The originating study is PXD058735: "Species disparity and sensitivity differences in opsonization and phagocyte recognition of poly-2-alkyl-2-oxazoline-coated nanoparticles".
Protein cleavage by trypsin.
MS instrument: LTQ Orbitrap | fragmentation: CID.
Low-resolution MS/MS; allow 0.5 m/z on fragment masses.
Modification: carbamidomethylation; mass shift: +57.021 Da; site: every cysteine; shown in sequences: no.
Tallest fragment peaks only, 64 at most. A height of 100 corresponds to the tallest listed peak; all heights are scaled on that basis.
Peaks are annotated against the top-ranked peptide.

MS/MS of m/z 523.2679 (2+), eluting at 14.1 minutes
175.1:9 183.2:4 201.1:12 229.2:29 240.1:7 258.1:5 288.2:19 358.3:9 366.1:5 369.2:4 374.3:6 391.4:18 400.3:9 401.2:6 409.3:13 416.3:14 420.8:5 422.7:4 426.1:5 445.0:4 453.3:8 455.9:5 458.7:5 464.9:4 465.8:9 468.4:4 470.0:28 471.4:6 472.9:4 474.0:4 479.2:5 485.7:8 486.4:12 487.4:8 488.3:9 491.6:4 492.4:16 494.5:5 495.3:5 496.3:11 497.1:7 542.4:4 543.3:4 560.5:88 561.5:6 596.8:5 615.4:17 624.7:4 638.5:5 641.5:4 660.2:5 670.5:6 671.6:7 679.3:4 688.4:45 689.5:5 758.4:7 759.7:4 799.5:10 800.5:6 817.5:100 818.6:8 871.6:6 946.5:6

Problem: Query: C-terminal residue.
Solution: The residue is arginine (R).

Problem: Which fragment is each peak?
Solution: 175.1 -> y1 +R, 288.2 -> y2 +L, 416.3 -> y3 +Q, 560.5 -> y5 +GS, 688.4 -> y6 +Q, 817.5 -> y7 +E, 409.3 -> y7++, 946.5 -> y8 +E, 229.2 -> b2 +VE, 358.3 -> b3 +E, 486.4 -> b4 +Q, 758.4 -> b7 +GSQ, 871.6 -> b8 +L, 542.4 -> y5-H2O, 670.5 -> y6-H2O, 799.5 -> y7-H2O, 400.3 -> y7-H2O++, 201.1 -> a2, 561.5 -> y5 M+1, 689.5 -> y6 M+1, 818.6 -> y7 M+1

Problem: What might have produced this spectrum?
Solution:
1. VEEQGSQLR (secure, 99%)

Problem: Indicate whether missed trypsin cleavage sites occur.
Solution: None were missed.

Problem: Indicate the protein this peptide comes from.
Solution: Apolipoprotein E (APOE, P18650, Sus scrofa), residues 260 to 268; the same sequence is also encoded elsewhere (other genes: 3).

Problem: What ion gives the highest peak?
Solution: m/z: 817.5 | Ion: y7 | Description: the last 7 residues (EQGSQLR), charge 1+

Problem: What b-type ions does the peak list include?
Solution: b2, b3, b4, b7 and b8.